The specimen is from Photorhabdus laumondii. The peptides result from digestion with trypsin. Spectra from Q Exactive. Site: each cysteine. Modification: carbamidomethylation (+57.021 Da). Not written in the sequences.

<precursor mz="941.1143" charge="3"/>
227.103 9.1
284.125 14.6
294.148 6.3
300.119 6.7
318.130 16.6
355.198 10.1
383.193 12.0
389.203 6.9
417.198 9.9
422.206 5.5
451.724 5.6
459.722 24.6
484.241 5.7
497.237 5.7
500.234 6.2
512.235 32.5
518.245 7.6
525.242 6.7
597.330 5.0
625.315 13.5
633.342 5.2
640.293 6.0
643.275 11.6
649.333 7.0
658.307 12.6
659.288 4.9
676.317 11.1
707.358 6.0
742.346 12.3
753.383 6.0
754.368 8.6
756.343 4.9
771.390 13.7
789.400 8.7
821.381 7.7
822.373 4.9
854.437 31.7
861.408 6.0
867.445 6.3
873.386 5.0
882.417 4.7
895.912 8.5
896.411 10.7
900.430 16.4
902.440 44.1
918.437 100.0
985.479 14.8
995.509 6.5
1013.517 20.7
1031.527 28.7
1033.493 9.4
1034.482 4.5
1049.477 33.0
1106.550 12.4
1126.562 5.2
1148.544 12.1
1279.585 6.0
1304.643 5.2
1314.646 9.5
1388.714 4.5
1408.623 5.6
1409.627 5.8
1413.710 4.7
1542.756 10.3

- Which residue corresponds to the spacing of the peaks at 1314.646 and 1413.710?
  The spacing comes out at 99.064. That corresponds to valine (V), residue mass 99.068.

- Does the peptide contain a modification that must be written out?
  Yes. Present: oxidation on M25.

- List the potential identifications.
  {"TTDVTGTIELPEGVEMVMPGDNIQM(+15.99)K": "95%"}

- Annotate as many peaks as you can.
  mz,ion
227.103,internal-PE
284.125,internal-PEG
294.148,y_2+
300.119,b_3-H2O+
318.130,b_3+
383.193,internal-PEGV
389.203,a_4+
417.198,b_4+
422.206,y_3+
459.722,y_8++
497.237,internal-PGDNI
500.234,b_5-H2O+
512.235,internal-PEGVE
518.245,b_5+
525.242,y_9++
640.293,y_11++
643.275,internal-PEGVEM
649.333,y_5+
658.307,b_7-H2O+
676.317,b_7+
771.390,b_8-H2O+
789.400,b_8+
821.381,y_7+
822.373,y_7+ iso1
854.437,y_8-CH4SO+
895.912,y_16++
896.411,y_16++ iso1
900.430,b_9-H2O+
918.437,b_9+
985.479,y_9-CH4SO+
1013.517,b_10-H2O+
1031.527,b_10+
1049.477,y_9+
1148.544,y_10+
1279.585,y_11+
1314.646,b_13+
1408.623,y_12+
1409.627,y_12+ iso1
1413.710,b_14+
1542.756,b_15+